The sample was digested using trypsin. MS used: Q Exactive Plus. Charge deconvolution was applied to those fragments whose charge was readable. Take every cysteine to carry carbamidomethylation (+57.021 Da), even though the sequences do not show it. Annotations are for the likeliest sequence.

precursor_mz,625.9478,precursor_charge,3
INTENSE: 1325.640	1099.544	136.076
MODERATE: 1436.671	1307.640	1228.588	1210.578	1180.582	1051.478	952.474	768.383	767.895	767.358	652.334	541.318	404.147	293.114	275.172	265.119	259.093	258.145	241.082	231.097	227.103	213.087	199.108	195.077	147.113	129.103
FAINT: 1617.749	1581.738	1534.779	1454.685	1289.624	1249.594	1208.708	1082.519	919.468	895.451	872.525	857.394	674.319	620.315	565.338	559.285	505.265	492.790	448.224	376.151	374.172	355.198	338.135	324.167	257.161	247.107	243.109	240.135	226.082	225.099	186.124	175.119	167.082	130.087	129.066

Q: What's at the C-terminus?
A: That is lysine (K).

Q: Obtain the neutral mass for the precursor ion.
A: Using (m/z − 1.00728) × 3, the mass is 1874.822 Da.

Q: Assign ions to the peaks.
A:
147.113 y1
275.172 y2
505.265 y4
652.334 y5
767.358 y6
895.451 y7
952.474 y8
1099.544 y9
1228.588 y10
1325.640 y11
1454.685 y12
1617.749 y13
259.093 b2
129.103 y1-H2O
130.087 y1-NH3
257.161 y2-H2O
258.145 y2-NH3
1082.519 y9-NH3
1210.578 y10-H2O
1307.640 y11-H2O
1436.671 y12-H2O
241.082 b2-H2O
404.147 b3-H2O
231.097 a2
186.124 internal GK
199.108 internal EP-CO
227.103 internal EP
265.119 internal EY-CO
293.114 internal EY
374.172 internal PEF
448.224 internal FGKD
559.285 internal PEFGK
674.319 internal PEFGKD
136.076 immonium Y

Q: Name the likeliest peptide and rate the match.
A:
- EEYEPEFGKDFTEQK (confident, 99%)

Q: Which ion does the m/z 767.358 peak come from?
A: At m/z 767.358 the ion is y6, which denotes the last 6 residues (DFTEQK), charge 1+.